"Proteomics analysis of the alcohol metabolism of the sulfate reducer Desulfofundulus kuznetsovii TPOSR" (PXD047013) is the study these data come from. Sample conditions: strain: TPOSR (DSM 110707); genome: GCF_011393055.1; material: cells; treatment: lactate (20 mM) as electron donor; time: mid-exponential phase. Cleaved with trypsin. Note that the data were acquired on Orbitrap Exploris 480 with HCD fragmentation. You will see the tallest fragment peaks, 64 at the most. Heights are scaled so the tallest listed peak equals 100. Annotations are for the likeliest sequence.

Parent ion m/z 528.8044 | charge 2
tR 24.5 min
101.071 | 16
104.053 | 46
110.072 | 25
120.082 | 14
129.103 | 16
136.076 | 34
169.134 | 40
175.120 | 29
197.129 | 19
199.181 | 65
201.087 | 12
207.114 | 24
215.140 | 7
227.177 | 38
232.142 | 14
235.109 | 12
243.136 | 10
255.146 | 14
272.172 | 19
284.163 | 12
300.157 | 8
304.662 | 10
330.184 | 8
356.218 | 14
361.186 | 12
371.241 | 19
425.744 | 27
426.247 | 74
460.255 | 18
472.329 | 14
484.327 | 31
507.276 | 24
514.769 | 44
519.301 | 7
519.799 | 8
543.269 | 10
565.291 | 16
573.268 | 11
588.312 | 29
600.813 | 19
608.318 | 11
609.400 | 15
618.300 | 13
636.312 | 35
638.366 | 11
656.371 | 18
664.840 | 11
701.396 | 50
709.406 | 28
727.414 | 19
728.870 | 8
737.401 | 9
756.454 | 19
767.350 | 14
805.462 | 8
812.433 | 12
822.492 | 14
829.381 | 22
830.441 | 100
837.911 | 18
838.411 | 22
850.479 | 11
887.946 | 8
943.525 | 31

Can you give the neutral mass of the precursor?
It comes to 1055.594 Da, via (m/z − 1.00728) × 2.

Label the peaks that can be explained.
y1 at 175.120; y2 at 232.142; y3 at 361.186; y4 at 460.255; y5 at 588.312; y6 at 701.396; y7 at 830.441; y8 at 943.525; b2 at 227.177; b3 at 356.218; y7-H2O at 812.433; a2 at 199.181; precursor-H2O++ at 519.799; Q immonium at 101.071

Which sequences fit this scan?
ILELQVEGR 90%

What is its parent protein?
Type II secretion system F family protein (GFC01_07590, A0A6N7IPZ6, Desulfofundulus thermobenzoicus), residues 90 to 98 (not unique: other genes encoding it, 1).

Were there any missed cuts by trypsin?
None present.

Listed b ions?
b2 and b3.

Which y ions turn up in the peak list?
y1, y2, y3, y4, y5, y6, y7 and y8.